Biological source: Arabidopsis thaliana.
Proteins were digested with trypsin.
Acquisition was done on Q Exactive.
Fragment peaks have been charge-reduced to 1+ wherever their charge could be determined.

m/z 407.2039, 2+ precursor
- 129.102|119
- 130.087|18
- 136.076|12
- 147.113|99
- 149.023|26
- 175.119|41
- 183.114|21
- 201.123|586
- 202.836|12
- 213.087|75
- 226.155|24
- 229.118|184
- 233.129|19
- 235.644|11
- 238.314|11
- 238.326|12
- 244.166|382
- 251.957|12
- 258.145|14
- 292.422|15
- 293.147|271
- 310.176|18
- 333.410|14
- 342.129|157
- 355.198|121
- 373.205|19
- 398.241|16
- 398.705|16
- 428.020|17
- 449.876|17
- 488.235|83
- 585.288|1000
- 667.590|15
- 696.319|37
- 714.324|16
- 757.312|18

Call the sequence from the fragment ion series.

Precursor m/z = 407.2039, charge = 2+, neutral mass = 812.393 Da.

Series: y; read from: C-terminus; start: water plus a proton (19.018):
y1 147.113: +128.095 = K
y2 244.166: +97.053 = P
y3 373.205: +129.039 = E
y4 488.235: +115.030 = D
y5 585.288: +97.053 = P
y6 714.324: +129.036 = E
From: last y ion; to: whole peptide (MH+); difference: 99.08 = V

Matched peptide: VEPDEPK. Calculated mass: 812.392 Da.

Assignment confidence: 99%
Identified fragments: 129.10 (y1-H2O); 130.09 (y1-NH3); 147.11 (y1); 201.12 (a2); 213.09 (internal PD); 226.16 (y2-H2O); 229.12 (b2); 244.17 (y2); 293.15 (y5^2); 342.13 (internal EPD); 355.20 (y3-H2O); 373.21 (y3); 488.24 (y4); 585.29 (y5); 696.32 (y6-H2O); 714.32 (y6)